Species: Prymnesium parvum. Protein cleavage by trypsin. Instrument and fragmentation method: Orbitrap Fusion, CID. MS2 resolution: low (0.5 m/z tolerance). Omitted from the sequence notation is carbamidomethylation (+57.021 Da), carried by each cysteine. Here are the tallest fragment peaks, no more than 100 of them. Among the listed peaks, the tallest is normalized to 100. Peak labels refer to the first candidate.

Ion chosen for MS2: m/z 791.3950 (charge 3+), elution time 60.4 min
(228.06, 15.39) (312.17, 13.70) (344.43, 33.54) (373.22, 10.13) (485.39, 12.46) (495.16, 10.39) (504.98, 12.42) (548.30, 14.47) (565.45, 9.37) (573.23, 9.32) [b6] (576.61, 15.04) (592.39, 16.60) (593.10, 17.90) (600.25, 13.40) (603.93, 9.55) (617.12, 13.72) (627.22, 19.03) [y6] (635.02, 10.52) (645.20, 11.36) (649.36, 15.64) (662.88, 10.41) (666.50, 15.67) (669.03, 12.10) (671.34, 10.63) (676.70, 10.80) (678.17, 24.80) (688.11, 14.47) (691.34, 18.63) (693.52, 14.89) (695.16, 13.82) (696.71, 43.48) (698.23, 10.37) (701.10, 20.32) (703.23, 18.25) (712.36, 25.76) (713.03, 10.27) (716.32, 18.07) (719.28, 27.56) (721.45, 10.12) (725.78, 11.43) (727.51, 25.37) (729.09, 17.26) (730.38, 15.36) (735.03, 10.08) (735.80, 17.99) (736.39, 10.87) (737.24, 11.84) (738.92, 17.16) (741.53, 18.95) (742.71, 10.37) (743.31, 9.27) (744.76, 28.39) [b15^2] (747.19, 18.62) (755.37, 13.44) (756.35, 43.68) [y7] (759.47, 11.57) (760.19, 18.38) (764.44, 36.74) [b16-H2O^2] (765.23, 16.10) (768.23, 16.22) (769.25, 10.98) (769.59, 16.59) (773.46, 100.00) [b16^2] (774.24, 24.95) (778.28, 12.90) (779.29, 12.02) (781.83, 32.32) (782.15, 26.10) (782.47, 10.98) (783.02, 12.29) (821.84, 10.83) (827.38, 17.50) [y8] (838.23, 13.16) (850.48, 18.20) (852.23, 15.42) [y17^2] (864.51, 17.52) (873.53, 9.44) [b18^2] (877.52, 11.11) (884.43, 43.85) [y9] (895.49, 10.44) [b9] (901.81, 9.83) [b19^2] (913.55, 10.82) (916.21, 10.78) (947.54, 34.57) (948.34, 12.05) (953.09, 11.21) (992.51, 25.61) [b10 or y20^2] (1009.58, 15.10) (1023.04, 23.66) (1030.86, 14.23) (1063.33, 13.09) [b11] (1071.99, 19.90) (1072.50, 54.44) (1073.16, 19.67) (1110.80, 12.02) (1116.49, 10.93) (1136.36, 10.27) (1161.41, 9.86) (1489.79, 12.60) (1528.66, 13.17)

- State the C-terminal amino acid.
  Arginine, i.e. R.

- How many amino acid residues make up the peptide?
  24 amino acid residues.

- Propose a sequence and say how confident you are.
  {"SDGEPSPPKPAPQSLGAEGAQVPR": "99%"}

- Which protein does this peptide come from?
  Uncharacterized protein (AB1Y20_018587, A0AB34JS99), residues 134 to 157.